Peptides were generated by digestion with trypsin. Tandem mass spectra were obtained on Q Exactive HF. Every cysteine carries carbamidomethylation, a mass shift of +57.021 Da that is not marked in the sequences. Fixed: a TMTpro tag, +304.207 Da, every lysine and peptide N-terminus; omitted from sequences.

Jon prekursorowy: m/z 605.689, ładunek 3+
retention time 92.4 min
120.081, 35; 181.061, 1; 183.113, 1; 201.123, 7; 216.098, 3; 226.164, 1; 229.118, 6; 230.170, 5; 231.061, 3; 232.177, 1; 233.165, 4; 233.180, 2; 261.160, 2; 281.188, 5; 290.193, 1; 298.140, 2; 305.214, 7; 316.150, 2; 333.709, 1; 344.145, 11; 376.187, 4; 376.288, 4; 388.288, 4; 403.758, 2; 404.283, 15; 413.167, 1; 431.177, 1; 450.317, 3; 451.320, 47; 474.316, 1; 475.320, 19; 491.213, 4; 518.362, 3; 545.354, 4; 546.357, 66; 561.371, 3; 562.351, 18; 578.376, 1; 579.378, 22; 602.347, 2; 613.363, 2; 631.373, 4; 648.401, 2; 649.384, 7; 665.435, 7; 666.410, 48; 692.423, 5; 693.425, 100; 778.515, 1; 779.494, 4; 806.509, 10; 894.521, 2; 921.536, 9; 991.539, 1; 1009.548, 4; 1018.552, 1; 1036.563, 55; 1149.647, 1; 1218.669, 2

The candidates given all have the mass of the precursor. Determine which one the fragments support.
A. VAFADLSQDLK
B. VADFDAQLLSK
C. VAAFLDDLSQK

Option C, VAAFLDDLSQK.

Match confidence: almost certain
Assigned peaks:
  120.081 immonium F
  183.113 internal LS-H2O
  201.123 internal LS
  216.098 internal SQ
  226.164 y1 2+
  229.118 internal LD
  231.061 internal DD
  233.165 internal FL-CO
  261.160 internal FL
  290.193 y2 2+
  298.140 internal DLS-H2O
  305.214 intact tag
  316.150 internal DLS
  333.709 y3 2+
  344.145 internal LDD
  376.187 internal FLD
  376.288 a1
  404.283 b1
  431.177 internal DDLS
  451.320 y1
  475.320 b2
  491.213 internal FLDD
  518.362 a3
  546.357 b3
  561.371 y2-H2O
  562.351 y2-NH3
  579.378 y2
  648.401 y3-H2O
  649.384 y3-NH3
  665.435 a4
  666.410 y3
  693.425 b4
  778.515 a5
  779.494 y4
  806.509 b5
  894.521 y5
  921.536 b6
  991.539 y6-H2O
  1009.548 y6
  1018.552 b7-H2O
  1036.563 b7
  1149.647 b8
  1218.669 b9-H2O